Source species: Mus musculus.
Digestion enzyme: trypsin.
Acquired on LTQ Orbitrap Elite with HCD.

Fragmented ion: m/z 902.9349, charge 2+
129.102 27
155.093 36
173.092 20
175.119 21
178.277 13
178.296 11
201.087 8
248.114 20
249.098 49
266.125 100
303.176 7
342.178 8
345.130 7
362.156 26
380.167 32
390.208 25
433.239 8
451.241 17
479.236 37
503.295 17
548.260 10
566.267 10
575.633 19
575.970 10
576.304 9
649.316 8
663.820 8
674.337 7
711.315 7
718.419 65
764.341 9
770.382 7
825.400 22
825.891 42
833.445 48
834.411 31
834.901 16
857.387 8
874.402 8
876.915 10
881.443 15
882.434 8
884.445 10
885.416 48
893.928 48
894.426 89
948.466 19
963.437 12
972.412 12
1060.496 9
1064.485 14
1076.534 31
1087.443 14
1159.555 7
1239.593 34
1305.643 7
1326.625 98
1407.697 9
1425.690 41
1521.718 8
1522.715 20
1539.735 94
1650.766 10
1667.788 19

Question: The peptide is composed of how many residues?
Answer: Peptide length = 15 residues.

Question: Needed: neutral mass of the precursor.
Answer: 1803.855 Da, i.e. (m/z − 1.00728) × 2.

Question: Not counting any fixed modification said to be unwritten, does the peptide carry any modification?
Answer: No, there is none to report.

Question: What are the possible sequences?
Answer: HQNVSYQDDSKLSQR - 99%

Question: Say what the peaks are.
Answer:
175.119,y1 +R
303.176,y2 +Q
390.208,y3 +S
503.295,y4 +L
718.419,y6 +SK
833.445,y7 +D
948.466,y8 +D
1076.534,y9 +Q
1239.593,y10 +Y
1326.625,y11 +S
663.820,y11^2
1425.690,y12 +V
1539.735,y13 +N
1667.788,y14 +Q
834.411,y14^2
266.125,b2 +HQ
380.167,b3 +N
479.236,b4 +V
566.267,b5 +S
857.387,b7 +YQ
972.412,b8 +D
1087.443,b9 +D
1407.697,y12-H2O
1521.718,y13-H2O
1522.715,y13-NH3
1650.766,y14-NH3
825.400,y14-H2O^2
825.891,y14-NH3^2
248.114,b2-H2O
249.098,b2-NH3
362.156,b3-H2O
548.260,b5-H2O
711.315,b6-H2O
451.241,a4
893.928,p-H2O^2
894.426,p-NH3^2
342.178,int QNV